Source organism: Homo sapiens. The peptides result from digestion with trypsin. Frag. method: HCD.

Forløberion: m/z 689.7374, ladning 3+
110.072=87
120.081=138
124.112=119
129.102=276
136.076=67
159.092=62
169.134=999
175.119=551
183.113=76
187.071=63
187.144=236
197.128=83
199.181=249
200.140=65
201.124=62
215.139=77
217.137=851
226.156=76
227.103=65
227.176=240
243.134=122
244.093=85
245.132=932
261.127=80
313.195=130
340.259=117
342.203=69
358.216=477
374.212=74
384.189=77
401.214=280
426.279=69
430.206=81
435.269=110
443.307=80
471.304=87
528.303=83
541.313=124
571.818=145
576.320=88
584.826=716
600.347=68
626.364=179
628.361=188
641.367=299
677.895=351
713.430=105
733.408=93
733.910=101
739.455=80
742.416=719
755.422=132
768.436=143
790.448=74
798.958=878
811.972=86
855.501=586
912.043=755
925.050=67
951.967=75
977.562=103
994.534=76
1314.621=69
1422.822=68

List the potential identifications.
- LMLLLEVISGERLAKPER | 0.99

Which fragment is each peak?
{"b2": 245.13, "y14++": 798.96, "a2": 217.14, "y16++": 912.04, "y13++": 742.42, "y15++": 855.50, "y1": 175.12, "b3": 358.22, "b12++": 677.90, "y3": 401.21, "internal-LL-CO": 199.18, "internal-LL": 227.18, "y11++": 628.36, "y10++": 571.82, "internal-LE": 243.13, "internal-LLL": 340.26, "y7++": 435.27, "b6": 713.43, "y17++": 977.56, "y13-NH3++": 733.91, "y13-H2O++": 733.41, "b4": 471.30, "y9++": 528.30, "internal-SGER": 430.21, "a4": 443.31, "y3-NH3": 384.19, "internal-LE-CO": 215.14, "internal-KP": 226.16, "internal-IS-H2O": 183.11, "y14-NH3++": 790.45, "internal-LEV": 342.20, "y5": 600.35, "internal-PE": 227.10, "internal-AK": 200.14, "internal-GE": 187.07, "internal-IS": 201.12}

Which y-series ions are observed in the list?
y1, y3, y5, y7, y9, y10, y11, y13, y14, y15, y16 and y17.

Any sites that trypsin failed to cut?
The missed-cleavage count is 1, with no cut after R12.

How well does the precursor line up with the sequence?
The error is -0.9 ppm relative to the theoretical m/z of 689.7380.

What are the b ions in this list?
b2, b3, b4, b6 and b12.